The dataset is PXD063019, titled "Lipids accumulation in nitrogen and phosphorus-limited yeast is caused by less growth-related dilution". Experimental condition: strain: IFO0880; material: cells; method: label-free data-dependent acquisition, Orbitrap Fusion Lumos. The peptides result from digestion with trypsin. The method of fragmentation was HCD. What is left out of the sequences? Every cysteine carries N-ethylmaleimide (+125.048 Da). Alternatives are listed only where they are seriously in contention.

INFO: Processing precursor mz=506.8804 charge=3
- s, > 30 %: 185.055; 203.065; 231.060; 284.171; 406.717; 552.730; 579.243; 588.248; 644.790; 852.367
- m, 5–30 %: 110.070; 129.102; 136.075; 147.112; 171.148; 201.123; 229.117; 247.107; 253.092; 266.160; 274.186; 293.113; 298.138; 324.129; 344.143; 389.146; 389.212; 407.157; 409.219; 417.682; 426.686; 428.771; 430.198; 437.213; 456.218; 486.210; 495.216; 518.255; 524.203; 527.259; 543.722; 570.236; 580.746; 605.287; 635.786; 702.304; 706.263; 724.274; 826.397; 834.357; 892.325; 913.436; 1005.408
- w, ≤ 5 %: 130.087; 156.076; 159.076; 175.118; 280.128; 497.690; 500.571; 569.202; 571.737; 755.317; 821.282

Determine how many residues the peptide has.
It has 13 residues.

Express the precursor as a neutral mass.
Computed: 1517.619 Da. Method: (m/z − 1.00728) × 3.

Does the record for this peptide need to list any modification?
No modification to report.

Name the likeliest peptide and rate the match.
DDLADHPCAGDHK
Conf.: very strong
Next best: -

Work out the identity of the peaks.
* 147.112 = y1 +K
* 284.171 = y2 +H
* 456.218 = y4 +GD
* 527.259 = y5 +A
* 755.317 = y6 +C
* 852.367 = y7 +P
* 426.686 = y7 2+
* 495.216 = y8 2+ +H
* 552.730 = y9 2+ +D
* 588.248 = y10 2+ +A
* 644.790 = y11 2+ +L
* 430.198 = y11 3+
* 702.304 = y12 2+ +D
* 231.060 = b2 +DD
* 344.143 = b3 +L
* 129.102 = y1-H2O
* 130.087 = y1-NH3
* 266.160 = y2-H2O
* 834.357 = y7-H2O
* 417.682 = y7-H2O 2+
* 486.210 = y8-H2O 2+
* 543.722 = y9-H2O 2+
* 579.243 = y10-H2O 2+
* 635.786 = y11-H2O 2+
* 203.065 = a2
* 201.123 = int(DL-CO)
* 229.117 = int(DL)
* 253.092 = int(DH)
* 324.129 = int(ADH)
* 437.213 = int(LADH)
* 569.202 = int(PCAGD)
* 706.263 = int(PCAGDH)
* 110.070 = imm(H)